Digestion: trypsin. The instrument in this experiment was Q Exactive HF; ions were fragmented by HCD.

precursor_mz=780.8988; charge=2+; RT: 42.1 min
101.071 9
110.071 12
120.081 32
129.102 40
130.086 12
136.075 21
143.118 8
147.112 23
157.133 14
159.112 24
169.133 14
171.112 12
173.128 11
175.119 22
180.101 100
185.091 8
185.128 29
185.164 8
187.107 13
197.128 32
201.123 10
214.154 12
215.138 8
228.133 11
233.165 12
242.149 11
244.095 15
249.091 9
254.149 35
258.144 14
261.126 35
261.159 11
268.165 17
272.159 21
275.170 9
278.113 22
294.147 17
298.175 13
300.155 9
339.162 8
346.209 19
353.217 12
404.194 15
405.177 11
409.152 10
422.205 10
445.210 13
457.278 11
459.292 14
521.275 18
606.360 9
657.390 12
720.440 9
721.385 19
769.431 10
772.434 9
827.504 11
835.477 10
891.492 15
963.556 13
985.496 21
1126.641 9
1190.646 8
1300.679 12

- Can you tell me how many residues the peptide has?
  Its length is 13 residues.

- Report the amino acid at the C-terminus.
  It is lysine (K).

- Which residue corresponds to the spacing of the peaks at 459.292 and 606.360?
  The two peaks differ by 147.068; this matches phenylalanine (F), residue mass 147.068.

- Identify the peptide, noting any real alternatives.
  IM(+15.99)TTISEYFLAQK [near certain, 99%]

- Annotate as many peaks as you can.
  y1-H2O: 129.102
b2: 261.126
b2-CH4SO: 197.128
F immonium: 120.081
y1: 147.112
Y immonium: 136.075
y8: 985.496
y3: 346.209
y2-NH3: 258.144
y4: 459.292
b3-CH4SO: 298.175
b4-H2O: 445.210
y1-NH3: 130.086
y11: 1300.679
y6: 769.431
y5: 606.360
y2: 275.170
Q immonium: 101.071

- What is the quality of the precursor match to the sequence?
  The expected m/z is 780.9025, making the error -4.8 ppm.